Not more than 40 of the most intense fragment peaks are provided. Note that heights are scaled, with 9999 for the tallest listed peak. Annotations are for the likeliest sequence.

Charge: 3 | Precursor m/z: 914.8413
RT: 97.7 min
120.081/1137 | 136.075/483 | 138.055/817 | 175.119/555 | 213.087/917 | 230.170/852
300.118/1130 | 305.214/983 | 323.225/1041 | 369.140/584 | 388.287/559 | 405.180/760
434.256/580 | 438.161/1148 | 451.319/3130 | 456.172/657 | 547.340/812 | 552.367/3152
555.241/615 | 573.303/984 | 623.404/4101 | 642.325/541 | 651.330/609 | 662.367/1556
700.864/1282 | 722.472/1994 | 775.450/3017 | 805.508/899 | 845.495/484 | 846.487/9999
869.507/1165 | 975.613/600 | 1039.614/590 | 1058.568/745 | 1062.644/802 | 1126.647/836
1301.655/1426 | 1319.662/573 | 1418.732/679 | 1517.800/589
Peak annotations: 213.087 is internal-PD | 300.118 is internal-PDS | 305.214 is intact tag | 405.180 is internal-SGLM[Oxidation] | 434.256 is b1 | 451.319 is y1 | 547.340 is b2 | 552.367 is y2 | 623.404 is y3 | 662.367 is b3 | 722.472 is y4 | 775.450 is b4 | 805.508 is y5-CH4SO | 846.487 is b5 | 869.507 is y5 | 975.613 is y7-CH4SO | 1039.614 is y7 | 1058.568 is b7 | 1062.644 is y8-CH4SO | 1126.647 is y8 | 1301.655 is b10-H2O | 1319.662 is b10 | 1418.732 is b11 | 1517.800 is b12
Potential peptides: {"[TMTpro]-EIN[Deamidated]LAPDSSSVVVSGLM[Oxidation]VATK[TMTpro]": 0.99}
Molecular formula: C107[13C]14H206N24[15N]4O40S | Monoisotopic mass: 2741.5018 Da | Share of listed intensity explained: 77% | Taxon: Homo sapiens | Measured neutral mass: 2741.502 Da

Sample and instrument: The analysed material came from Homo sapiens. Peptides were generated by digestion with trypsin. Mass spectrometer: Orbitrap Exploris 480. Fragmentation method: HCD.